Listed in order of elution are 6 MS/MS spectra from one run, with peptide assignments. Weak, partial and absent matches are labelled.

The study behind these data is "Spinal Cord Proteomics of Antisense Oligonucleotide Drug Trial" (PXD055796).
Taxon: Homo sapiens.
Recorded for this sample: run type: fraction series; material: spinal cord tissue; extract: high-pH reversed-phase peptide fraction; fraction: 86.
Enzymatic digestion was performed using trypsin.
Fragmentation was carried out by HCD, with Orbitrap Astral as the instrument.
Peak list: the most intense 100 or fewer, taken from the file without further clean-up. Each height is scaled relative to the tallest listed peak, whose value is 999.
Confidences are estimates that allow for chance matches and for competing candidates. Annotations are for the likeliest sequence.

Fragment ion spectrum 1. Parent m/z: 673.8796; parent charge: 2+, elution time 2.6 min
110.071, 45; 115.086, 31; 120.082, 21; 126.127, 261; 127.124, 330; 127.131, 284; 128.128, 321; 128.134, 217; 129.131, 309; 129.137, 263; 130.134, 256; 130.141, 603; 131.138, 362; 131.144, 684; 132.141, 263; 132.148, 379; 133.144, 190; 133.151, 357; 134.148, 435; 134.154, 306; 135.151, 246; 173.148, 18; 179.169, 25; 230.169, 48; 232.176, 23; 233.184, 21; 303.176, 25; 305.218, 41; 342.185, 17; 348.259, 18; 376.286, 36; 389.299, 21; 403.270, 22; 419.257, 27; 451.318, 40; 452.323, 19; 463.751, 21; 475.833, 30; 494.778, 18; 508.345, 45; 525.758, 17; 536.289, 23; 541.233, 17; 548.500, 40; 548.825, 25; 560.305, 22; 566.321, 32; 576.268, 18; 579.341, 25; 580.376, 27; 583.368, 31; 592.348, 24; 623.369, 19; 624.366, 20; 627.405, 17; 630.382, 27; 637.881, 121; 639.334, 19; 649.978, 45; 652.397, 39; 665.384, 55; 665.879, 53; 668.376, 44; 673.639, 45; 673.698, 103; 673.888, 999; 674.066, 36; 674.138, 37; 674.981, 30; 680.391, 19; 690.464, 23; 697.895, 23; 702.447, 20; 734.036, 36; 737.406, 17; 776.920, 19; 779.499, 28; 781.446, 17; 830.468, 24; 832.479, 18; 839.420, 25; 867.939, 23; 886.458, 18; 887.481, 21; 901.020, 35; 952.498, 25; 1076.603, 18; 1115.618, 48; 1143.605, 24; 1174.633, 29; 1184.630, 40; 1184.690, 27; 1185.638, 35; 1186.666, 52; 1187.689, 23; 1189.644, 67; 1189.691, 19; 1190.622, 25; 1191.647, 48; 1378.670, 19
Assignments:
120.082	imm(F)
126.127	reporter
127.124	reporter
127.131	reporter
128.128	reporter
128.134	reporter
129.131	reporter
129.137	reporter
130.134	reporter
130.141	reporter
131.138	reporter
131.144	reporter
132.141	reporter
132.148	reporter
133.144	reporter
133.151	reporter
134.148	reporter
134.154	reporter
135.151	reporter
419.257	b1
451.318	y1
452.323	y1 13C
508.345	y2
566.321	b2
623.369	y3
680.391	y4
781.446	y5
839.420	b5
Possible identities:
- [+304.2071]-NFTGDGK[+304.2071] 85%
Mods: a TMTpro tag on the N-terminus and a TMTpro tag on K7
Theoretical neutral mass: 1345.7487 Da
From protein: Arpin (ARPIN, Q7Z6K5)
Position in protein: 184-190
Measured neutral mass: 1345.745 Da

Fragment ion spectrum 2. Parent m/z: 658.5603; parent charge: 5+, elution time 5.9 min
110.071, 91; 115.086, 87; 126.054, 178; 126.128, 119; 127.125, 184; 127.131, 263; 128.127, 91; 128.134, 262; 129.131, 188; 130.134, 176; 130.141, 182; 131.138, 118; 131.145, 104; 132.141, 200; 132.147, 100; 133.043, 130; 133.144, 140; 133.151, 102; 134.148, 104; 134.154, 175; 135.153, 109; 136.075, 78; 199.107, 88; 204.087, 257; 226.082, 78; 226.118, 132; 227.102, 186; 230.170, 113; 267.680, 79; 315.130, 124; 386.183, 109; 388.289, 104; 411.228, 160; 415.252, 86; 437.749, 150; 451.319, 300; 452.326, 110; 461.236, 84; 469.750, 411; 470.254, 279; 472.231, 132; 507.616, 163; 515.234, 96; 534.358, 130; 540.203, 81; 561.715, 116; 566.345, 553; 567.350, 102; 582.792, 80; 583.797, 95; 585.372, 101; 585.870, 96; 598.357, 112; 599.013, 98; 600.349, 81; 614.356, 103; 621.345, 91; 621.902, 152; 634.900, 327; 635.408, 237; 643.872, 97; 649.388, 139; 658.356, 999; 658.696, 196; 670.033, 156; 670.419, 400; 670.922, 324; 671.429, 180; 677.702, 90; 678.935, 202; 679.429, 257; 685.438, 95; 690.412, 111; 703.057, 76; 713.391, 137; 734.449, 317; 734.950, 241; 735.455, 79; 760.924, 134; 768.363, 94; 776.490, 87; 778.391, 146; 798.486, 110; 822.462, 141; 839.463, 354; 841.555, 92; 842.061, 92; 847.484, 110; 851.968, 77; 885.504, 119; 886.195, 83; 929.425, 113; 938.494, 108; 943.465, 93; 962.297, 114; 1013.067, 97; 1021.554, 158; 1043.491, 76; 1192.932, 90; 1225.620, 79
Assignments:
126.128	reporter
127.125	reporter
127.131	reporter
128.127	reporter
128.134	reporter
129.131	reporter
130.134	reporter
130.141	reporter
131.138	reporter
131.145	reporter
132.141	reporter
132.147	reporter
133.144	reporter
133.151	reporter
134.148	reporter
134.154	reporter
135.153	reporter
315.130	int QGE
437.749	y5-CH4SO^2
451.319	y1
452.326	y1 13C
461.236	y5-NH3^2
469.750	y5^2
470.254	y5^2 13C
534.358	y2-CH4SO
582.792	y7^2
585.372	b8^2
585.870	b8^2 13C
598.357	y2
634.900	b9^2
649.388	y3-CH4SO
670.419	b10^2
670.922	b10^2 13C
671.429	b10^2 13C2
713.391	y3
734.449	b11^2
734.950	b11^2 13C
735.455	b11^2 13C2
798.486	b12^2
938.494	y5
Possible identities:
- [+304.2071]-VLRPQVTAVAQQNQGEVPEPQDM[+15.9949]K[+304.2071] via the M+2 peak 90%
Mods: a TMTpro tag on the N-terminus, oxidation on M23 and a TMTpro tag on K24
Theoretical neutral mass: 3285.7637 Da
From protein: Cytoplasmic dynein 1 heavy chain 1 (DYNC1H1, Q14204)
Position in protein: 483-506
Measured neutral mass: 3287.765 Da (M+2 peak)

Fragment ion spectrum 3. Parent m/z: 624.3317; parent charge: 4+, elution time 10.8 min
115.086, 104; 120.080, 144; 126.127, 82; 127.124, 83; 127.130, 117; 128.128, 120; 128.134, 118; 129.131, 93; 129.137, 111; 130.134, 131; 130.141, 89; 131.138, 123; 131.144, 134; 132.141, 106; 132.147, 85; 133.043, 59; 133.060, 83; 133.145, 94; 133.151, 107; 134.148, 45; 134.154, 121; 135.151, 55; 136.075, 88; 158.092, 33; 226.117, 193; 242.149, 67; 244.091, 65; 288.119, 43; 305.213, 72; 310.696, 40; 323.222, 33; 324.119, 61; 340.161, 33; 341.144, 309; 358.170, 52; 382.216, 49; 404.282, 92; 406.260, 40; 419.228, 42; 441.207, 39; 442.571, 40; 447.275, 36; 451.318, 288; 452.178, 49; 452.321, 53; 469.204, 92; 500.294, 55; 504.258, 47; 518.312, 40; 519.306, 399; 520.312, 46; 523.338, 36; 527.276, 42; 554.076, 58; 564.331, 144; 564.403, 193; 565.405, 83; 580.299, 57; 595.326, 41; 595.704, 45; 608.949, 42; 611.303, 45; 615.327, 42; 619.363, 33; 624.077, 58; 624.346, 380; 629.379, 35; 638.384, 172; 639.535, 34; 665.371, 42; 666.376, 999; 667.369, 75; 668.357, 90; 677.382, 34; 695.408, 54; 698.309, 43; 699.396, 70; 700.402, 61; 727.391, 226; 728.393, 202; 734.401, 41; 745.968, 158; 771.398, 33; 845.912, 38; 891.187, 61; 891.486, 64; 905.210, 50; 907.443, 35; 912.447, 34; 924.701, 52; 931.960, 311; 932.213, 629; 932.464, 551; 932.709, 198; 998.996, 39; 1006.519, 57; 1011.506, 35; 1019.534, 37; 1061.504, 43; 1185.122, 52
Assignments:
126.127	reporter
127.124	reporter
127.130	reporter
128.128	reporter
128.134	reporter
129.131	reporter
129.137	reporter
130.134	reporter
130.141	reporter
131.138	reporter
131.144	reporter
132.141	reporter
132.147	reporter
133.043	imm(C(cam))
133.145	reporter
133.151	reporter
134.148	reporter
134.154	reporter
135.151	reporter
136.075	imm(Y)
305.213	intact tag
406.260	b1
451.318	y1
452.321	y1 13C
564.331	b3
564.403	y2
565.405	y2 13C
699.396	a4
700.402	a4 13C
727.391	b4
728.393	b4 13C
Possible identities:
- [+304.2071]-TTGYPQTEGLLGDC[+57.0215]MLK[+304.2071] via the M+2 peak 85%
Mods: a TMTpro tag on the N-terminus, carbamidomethylation on C14 and a TMTpro tag on K17
Theoretical neutral mass: 2491.2948 Da
From protein: Endophilin-A3 (SH3GL3, Q99963)
Position in protein: 83-99
Measured neutral mass: 2493.298 Da (M+2 peak)

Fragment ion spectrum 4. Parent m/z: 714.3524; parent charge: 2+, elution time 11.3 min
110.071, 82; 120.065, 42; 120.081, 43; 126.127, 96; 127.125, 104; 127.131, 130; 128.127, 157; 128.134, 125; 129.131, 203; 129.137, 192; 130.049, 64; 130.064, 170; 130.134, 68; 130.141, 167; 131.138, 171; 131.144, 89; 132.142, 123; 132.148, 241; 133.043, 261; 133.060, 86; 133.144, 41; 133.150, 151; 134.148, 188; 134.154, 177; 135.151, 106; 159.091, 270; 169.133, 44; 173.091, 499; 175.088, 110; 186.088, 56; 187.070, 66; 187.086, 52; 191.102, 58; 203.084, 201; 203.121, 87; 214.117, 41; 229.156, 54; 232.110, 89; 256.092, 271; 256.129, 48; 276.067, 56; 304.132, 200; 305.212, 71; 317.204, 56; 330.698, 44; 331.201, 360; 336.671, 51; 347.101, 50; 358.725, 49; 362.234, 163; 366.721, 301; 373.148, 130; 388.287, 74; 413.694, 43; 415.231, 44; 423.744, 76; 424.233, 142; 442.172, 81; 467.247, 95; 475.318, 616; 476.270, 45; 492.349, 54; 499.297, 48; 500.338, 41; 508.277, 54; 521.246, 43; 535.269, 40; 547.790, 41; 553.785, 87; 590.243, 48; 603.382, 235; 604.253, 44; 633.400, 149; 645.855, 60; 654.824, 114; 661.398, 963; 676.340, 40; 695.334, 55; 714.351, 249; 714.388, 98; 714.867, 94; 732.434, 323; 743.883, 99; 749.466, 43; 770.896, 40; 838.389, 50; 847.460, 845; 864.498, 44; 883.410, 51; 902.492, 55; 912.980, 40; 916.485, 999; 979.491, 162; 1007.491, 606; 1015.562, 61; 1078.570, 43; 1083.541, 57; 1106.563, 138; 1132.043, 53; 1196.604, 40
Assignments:
120.065	y1
126.127	reporter
127.125	reporter
127.131	reporter
128.127	reporter
128.134	reporter
129.131	reporter
129.137	reporter
130.134	reporter
130.141	reporter
131.138	reporter
131.144	reporter
132.142	reporter
132.148	reporter
133.043	imm(C(cam))
133.144	reporter
133.150	reporter
134.148	reporter
134.154	reporter
135.151	reporter
159.091	imm(W)
173.091	y2-H2O
175.088	int MA-CO
187.070	int AD
191.102	y2
203.084	int MA
304.132	y3-H2O
305.212	intact tag
347.101	int ADC[+57.0215]
362.234	b1
373.148	int WAD
475.318	b2
633.400	a3
661.398	b3
714.351	precursor^2
732.434	b4
847.460	b5
979.491	a6
1007.491	b6
1078.570	a7
1106.563	b7
Possible identities:
- [+304.2071]-GLWADC[+57.0215]VMAT 99%
Mods: a TMTpro tag on the N-terminus and carbamidomethylation on C6
Theoretical neutral mass: 1426.6909 Da
From protein: Claudin-11 (CLDN11, O75508)
Position in protein: 51-60
Measured neutral mass: 1426.690 Da

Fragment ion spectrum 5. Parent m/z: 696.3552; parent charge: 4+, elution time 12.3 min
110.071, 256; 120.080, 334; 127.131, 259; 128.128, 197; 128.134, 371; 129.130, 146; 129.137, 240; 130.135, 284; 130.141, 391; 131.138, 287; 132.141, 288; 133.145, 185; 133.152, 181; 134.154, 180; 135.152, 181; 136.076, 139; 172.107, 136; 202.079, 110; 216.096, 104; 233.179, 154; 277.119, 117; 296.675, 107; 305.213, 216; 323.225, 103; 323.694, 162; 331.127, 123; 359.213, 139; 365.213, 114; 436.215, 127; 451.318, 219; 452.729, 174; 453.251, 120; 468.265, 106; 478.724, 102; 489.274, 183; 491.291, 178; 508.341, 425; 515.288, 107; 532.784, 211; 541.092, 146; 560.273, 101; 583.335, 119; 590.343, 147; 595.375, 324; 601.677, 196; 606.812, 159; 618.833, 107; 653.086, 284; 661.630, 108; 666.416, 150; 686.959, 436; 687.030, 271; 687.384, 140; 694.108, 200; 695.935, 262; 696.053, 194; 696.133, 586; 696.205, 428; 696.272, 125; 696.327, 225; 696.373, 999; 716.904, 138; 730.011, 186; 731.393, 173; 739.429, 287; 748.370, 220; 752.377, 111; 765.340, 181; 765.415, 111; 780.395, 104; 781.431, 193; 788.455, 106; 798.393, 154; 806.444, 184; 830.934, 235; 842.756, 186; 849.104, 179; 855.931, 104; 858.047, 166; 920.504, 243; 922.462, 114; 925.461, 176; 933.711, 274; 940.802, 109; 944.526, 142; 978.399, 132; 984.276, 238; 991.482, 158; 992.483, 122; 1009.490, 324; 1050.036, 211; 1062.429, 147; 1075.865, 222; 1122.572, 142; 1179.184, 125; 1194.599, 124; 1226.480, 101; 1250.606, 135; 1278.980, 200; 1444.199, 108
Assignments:
120.080	imm(F)
127.131	reporter
128.128	reporter
128.134	reporter
129.130	reporter
129.137	reporter
130.135	reporter
130.141	reporter
131.138	reporter
132.141	reporter
133.145	reporter
133.152	reporter
134.154	reporter
135.152	reporter
216.096	int ASG
305.213	intact tag
331.127	int SQD
451.318	y1
489.274	y7-NH3^2
491.291	b1
508.341	y2
532.784	y8-NH3^2
595.375	y3
666.416	y4
781.431	y5
920.504	y6-NH3
922.462	b5
991.482	b6-H2O
992.483	b6-H2O 13C
1009.490	b6
1122.572	b7
Possible identities:
- [+304.2071]-WTSQDSLLGMEFSGRDASGK[+304.2071] via the M+2 peak 90%
Mods: a TMTpro tag on the N-terminus and a TMTpro tag on K20
Theoretical neutral mass: 2779.4096 Da
From protein: Fatty acid synthase (FASN, P49327)
Position in protein: 1592-1611
Measured neutral mass: 2781.392 Da (M+2 peak)

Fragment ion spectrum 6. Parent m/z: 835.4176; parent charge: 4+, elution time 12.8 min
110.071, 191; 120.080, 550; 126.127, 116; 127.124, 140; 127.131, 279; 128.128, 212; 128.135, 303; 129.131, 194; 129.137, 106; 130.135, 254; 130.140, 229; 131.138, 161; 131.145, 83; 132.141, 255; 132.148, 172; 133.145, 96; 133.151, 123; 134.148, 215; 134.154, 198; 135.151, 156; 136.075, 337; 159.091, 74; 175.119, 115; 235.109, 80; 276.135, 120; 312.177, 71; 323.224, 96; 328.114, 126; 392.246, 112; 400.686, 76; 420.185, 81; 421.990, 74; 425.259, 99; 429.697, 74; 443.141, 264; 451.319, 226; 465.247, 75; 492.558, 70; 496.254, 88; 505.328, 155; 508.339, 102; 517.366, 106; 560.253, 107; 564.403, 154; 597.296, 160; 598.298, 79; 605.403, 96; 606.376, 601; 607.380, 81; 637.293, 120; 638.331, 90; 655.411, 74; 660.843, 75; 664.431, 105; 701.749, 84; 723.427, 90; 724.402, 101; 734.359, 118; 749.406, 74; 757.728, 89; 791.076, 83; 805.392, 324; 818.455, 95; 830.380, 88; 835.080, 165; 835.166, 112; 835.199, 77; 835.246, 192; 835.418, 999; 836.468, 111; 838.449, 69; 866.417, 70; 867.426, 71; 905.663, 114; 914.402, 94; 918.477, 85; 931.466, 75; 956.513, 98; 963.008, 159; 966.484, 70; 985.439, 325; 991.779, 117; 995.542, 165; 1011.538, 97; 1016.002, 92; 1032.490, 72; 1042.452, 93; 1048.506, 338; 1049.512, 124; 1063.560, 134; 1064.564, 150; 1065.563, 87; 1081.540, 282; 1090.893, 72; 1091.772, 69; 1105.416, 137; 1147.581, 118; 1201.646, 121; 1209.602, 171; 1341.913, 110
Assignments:
110.071	imm(H)
126.127	reporter
127.124	reporter
127.131	reporter
128.128	reporter
128.135	reporter
129.131	reporter
129.137	reporter
130.135	reporter
130.140	reporter
131.138	reporter
131.145	reporter
132.141	reporter
132.148	reporter
133.145	reporter
133.151	reporter
134.148	reporter
134.154	reporter
135.151	reporter
136.075	imm(Y)
175.119	y1
312.177	y2
425.259	y3
465.247	b1
637.293	b3
723.427	y6
835.166	precursor^4
835.418	precursor^4 13C
838.449	y7
914.402	b6
985.439	b7
1063.560	y9
1064.564	y9 13C
1065.563	y9 13C2
1147.581	y10-NH3
Possible identities:
- [+304.2071]-C[+57.0215]GDYGGALAAYTQ[+0.9840]ALGLDATPQDQAVLHR via the M+1 peak 50%
- [+304.2071]-C[+57.0215]GDYGGALAAYTQALGLDATPQDQAVLHR via the M+2 peak 40%
From protein: Protein unc-45 homolog A (UNC45A, Q9H3U1)
Position in protein: 34-62
Measured neutral mass: 3337.641 Da (M+1 peak)